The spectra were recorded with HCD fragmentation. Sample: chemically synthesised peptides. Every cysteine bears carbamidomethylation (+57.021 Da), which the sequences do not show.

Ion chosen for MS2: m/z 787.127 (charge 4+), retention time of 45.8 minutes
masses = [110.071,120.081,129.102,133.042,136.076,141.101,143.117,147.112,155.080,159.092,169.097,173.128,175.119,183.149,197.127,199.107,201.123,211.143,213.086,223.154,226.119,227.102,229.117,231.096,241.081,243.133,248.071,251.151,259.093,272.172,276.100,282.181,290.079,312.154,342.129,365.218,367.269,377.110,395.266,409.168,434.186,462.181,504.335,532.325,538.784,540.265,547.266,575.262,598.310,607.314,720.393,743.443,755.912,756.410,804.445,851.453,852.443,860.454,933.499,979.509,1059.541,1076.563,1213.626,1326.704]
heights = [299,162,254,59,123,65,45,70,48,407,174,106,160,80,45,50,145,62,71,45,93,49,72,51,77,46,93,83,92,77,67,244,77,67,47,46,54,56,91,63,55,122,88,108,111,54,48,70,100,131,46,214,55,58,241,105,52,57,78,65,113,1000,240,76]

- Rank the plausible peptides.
  SGMWLSCEETVEEPALLHPQSWKQFR
Assignment confidence: 0.99

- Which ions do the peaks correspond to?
  1076.563 (y8), 159.092 (Imm-W), 110.071 (Imm-H), 282.181 (int(PAL)), 804.445 (y13++), 1213.626 (y9), 169.097 (int(PA)), 120.081 (Imm-F), 175.119 (y1), 201.123 (int(LS)), 607.314 (y9++), 462.181 (b4), 1059.541 (y8-NH3), 538.784 (y8++), 532.325 (int(PALLH)), 173.128 (int(LS-CO)), 851.453 (y6), 598.310 (y9-H2O++), 226.119 (int(PQ)), 248.071 (int(SC)), 259.093 (int(EE)), 395.266 (int(PALL)), 251.151 (int(LH)), 933.499 (y15++), 290.079 (int(CE)), 241.081 (int(EE-H2O)), 1326.704 (y10), 229.117 (int(VE)), 213.086 (int(ET-H2O)), 575.262 (b5), 276.100 (b3), 141.101 (int(PA-CO)), 979.509 (y7), 133.042 (Imm-C(cam)), 756.410 (y12++ M+1), 860.454 (y14-NH3++), 377.110 (int(SCE)), 755.912 (y12++), 434.186 (a4), 231.096 (int(ET)), 199.107 (int(EP-CO)), 227.102 (int(EP)), 547.266 (a5), 720.393 (y11++), 223.154 (int(LH-CO))